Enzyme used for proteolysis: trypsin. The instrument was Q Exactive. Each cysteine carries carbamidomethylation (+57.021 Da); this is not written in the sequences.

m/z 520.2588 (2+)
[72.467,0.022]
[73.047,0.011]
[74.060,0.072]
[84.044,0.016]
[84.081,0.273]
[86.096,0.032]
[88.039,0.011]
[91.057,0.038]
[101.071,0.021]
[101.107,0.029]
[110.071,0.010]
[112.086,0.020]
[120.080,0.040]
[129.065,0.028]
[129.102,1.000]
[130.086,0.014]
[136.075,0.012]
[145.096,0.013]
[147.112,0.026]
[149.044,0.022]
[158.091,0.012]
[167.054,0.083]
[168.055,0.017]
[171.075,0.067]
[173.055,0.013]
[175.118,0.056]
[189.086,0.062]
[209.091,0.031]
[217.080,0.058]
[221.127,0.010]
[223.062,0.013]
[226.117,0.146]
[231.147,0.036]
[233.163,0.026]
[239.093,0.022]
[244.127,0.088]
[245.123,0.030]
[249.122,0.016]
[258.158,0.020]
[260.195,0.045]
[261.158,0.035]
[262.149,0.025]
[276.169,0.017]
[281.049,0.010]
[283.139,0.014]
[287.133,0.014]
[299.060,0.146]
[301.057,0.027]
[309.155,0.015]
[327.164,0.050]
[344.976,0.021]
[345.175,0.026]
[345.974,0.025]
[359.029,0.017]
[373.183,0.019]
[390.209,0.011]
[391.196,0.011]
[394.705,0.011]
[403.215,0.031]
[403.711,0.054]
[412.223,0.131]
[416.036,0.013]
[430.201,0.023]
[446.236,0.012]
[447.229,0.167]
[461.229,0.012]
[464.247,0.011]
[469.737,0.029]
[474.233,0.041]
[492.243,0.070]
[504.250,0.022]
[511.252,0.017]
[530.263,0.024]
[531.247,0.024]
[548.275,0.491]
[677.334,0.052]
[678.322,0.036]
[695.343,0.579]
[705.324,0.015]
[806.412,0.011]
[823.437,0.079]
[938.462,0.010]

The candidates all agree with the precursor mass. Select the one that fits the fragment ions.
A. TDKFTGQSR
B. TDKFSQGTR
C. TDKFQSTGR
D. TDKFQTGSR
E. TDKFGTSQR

A

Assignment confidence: confident
Interpreted peaks: 175.12 is y1; 262.15 is y2; 390.21 is y3; 447.23 is y4; 548.28 is y5; 695.34 is y6; 823.44 is y7; 412.22 is y7^2+; 938.46 is y8; 469.74 is y8^2+; 217.08 is b2; 345.18 is b3; 492.24 is b4; 158.09 is y1-17; 245.12 is y2-17; 373.18 is y3-17; 430.20 is y4-17; 530.26 is y5-18; 531.25 is y5-17; 677.33 is y6-18; 678.32 is y6-17; 806.41 is y7-17; 403.22 is y7-18^2+; 403.71 is y7-17^2+; 327.16 is b3-18; 474.23 is b4-18; 74.06 is a1; 189.09 is a2; 464.25 is a4; 511.25 is precursor-18^2+; 221.13 is FT-28 internal; 244.13 is DK internal; 249.12 is FT internal; 276.17 is KF internal; 287.13 is TGQ internal; 391.20 is DKF internal; 84.04 is imm Q-17; 84.08 is imm K-17; 88.04 is imm D; 101.07 is imm Q; 101.11 is imm K; 112.09 is imm R-17; 120.08 is imm F